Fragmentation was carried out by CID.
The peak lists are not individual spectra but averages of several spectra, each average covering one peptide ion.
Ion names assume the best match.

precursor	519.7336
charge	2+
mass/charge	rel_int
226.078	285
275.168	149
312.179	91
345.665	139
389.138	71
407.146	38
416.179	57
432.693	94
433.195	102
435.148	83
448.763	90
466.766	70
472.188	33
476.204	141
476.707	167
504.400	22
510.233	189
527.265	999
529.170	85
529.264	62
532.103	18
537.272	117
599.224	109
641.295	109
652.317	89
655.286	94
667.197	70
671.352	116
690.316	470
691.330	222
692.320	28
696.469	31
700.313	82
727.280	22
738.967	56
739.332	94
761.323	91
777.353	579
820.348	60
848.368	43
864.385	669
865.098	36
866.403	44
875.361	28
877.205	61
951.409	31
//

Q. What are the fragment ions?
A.
- 312.18: y2 +HR
- 527.27: y4 +SQ
- 690.32: y5 +Y
- 345.67: y5++
- 777.35: y6 +S
- 864.39: y7 +S
- 432.69: y7++
- 951.41: y8 +S
- 476.20: y8++
- 599.22: b6
- 727.28: b7 +Q
- 510.23: y4-NH3
- 433.20: y7++ M+1
- 476.71: y8++ M+1
- 691.33: y5 M+1

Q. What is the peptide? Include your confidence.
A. SSSSYSQHR
Est. probability: 99%

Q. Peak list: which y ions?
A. y2, y4, y5, y6, y7 and y8.